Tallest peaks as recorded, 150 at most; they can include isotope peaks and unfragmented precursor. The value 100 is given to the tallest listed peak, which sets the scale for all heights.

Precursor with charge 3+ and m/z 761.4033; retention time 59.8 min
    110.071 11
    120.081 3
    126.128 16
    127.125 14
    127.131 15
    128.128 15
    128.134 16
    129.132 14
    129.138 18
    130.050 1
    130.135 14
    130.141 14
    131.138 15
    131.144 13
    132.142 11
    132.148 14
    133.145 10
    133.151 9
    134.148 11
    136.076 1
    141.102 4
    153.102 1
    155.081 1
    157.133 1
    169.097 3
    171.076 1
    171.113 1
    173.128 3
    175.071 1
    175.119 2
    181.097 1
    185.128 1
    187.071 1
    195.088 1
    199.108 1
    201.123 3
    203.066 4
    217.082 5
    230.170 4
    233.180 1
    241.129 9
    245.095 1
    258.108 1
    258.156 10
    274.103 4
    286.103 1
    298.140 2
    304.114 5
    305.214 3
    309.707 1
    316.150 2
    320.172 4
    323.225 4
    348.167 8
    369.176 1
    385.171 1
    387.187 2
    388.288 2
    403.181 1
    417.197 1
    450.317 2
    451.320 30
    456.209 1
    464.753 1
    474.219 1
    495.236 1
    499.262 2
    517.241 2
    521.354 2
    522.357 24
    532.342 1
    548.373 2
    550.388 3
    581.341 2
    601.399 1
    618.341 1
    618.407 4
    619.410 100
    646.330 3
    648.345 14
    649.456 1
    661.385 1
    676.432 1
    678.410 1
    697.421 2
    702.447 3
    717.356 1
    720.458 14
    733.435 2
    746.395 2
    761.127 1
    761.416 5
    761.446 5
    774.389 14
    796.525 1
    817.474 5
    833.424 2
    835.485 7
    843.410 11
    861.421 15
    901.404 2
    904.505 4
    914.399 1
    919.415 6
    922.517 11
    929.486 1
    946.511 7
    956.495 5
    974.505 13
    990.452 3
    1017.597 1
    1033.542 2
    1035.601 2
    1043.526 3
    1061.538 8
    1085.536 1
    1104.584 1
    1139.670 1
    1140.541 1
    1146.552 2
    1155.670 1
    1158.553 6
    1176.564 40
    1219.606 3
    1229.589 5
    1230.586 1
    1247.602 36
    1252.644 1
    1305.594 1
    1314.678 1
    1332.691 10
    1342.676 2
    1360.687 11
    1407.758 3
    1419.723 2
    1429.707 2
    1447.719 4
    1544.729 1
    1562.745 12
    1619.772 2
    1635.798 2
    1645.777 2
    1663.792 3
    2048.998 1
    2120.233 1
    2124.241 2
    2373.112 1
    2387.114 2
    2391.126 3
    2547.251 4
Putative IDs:
1) TRPGSFQSLSDALSDTPAK[TMTpro] 0.99
Modifications: a TMTpro tag on K19
Molecular formula: C92[13C]7H161N25[15N]2O34
Theoretical neutral mass: 2281.1875 Da
Precursor mass error: +0.3 ppm
Share of listed intensity explained: 83%
Precursor neutral mass: 2281.188 Da
Stretches of unproven order: T1-R2, P3-S5
Peak labels: 120.081 is imm F, 126.128 is reporter ion, 127.125 is reporter ion, 127.131 is reporter ion, 128.128 is reporter ion, 128.134 is reporter ion, 129.132 is reporter ion, 129.138 is reporter ion, 130.135 is reporter ion, 130.141 is reporter ion, 131.138 is reporter ion, 131.144 is reporter ion, 132.142 is reporter ion, 132.148 is reporter ion, 133.145 is reporter ion, 133.151 is reporter ion, 134.148 is reporter ion, 141.102 is int PA-CO, 155.081 is int PG, 157.133 is int AL-CO, 169.097 is int PA, 171.113 is int TP-CO, 173.128 is int SL-CO, 175.071 is int SD-CO, 181.097 is int TP-H2O, 185.128 is int AL, 187.071 is int DA, 199.108 is int TP, 201.123 is int SL, 203.066 is int SD, 217.082 is int DT, 241.129 is b2-NH3, 258.156 is b2, 274.103 is int SDA, 286.103 is int SDT-H2O, 298.140 is int LSD-H2O, 304.114 is int SDT, 305.214 is tag ion, 316.150 is int LSD, 385.171 is int DTPA, 387.187 is int LSDA, 403.181 is int SLSD, 417.197 is int LSDT, 451.320 is y1, 499.262 is b5, 517.241 is int PGSFQ, 522.357 is y2, 601.399 is y3-H2O, 619.410 is y3, 646.330 is b6, 702.447 is y4-H2O, 720.458 is y4, 746.395 is y12-NH3++, 774.389 is b7, 817.474 is y5-H2O, 833.424 is a8, 835.485 is y5, 843.410 is b8-H2O, 861.421 is b8, 904.505 is y6-H2O, 922.517 is y6, 946.511 is a9, 956.495 is b9-H2O, 974.505 is b9, 1017.597 is y7-H2O, 1033.542 is a10, 1035.601 is y7, 1043.526 is b10-H2O, 1061.538 is b10, 1158.553 is b11-H2O, 1176.564 is b11, 1219.606 is a12, 1229.589 is b12-H2O, 1230.586 is b12-H2O iso1, 1247.602 is b12, 1332.691 is a13, 1342.676 is b13-H2O, 1360.687 is b13, 1419.723 is a14, 1429.707 is b14-H2O, 1447.719 is b14, 1544.729 is b15-H2O, 1562.745 is b15, 1635.798 is a16, 1645.777 is b16-H2O, 1663.792 is b16

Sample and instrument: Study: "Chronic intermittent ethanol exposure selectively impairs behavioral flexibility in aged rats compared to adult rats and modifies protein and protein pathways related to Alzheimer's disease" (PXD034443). Taxonomy: Rattus norvegicus. Proteins were proteolysed with trypsin. The instrument in this experiment was Q Exactive HF.